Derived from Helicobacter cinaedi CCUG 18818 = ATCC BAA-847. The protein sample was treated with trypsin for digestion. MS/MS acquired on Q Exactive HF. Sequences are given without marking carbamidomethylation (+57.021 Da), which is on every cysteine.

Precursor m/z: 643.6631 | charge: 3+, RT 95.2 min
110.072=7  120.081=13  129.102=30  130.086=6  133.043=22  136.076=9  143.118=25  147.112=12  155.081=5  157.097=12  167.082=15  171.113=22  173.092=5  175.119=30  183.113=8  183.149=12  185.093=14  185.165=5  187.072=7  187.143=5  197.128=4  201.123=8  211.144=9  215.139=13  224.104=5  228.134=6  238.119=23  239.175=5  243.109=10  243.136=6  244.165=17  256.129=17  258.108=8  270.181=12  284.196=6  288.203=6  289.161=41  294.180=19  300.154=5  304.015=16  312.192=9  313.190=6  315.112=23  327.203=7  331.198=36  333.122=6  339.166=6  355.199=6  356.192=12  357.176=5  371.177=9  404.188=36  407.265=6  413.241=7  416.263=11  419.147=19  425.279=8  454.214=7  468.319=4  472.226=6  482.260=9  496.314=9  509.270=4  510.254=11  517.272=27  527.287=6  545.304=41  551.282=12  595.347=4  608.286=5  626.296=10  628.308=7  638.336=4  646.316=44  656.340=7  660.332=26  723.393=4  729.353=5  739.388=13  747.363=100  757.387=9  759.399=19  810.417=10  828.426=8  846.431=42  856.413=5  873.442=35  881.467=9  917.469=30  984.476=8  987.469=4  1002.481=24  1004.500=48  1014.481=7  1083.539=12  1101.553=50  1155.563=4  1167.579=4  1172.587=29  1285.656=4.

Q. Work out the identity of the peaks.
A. {"175.12": "y1", "288.20": "y2", "416.26": "y3", "545.30": "y4", "660.33": "y5", "747.36": "y6", "846.43": "y7", "917.47": "y8", "1004.50": "y9", "1101.55": "y10", "551.28": "y10^2", "1172.59": "y11", "173.09": "b2", "333.12": "b3", "757.39": "b7", "828.43": "b8", "729.35": "y6-H2O", "987.47": "y9-NH3", "1155.56": "y11-NH3", "155.08": "b2-H2O", "315.11": "b3-H2O", "626.30": "b6-H2O", "810.42": "b8-H2O", "238.12": "APS-H2O internal", "256.13": "APS internal", "294.18": "PLT-H2O internal", "312.19": "PLT internal", "355.20": "PSAV internal", "371.18": "CPL internal", "425.28": "PLTL internal", "472.23": "TCPL internal", "496.31": "PLTLA internal", "133.04": "immonium C(cam)"}

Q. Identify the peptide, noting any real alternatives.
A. ATCPLTLAPSAVSDEQLR (0.99)

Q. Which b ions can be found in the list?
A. b2, b3, b7 and b8.

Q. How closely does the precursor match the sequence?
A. Error in ppm: +0.1 (calculated m/z 643.6631).

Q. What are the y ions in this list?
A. y1, y2, y3, y4, y5, y6, y7, y8, y9, y10 and y11.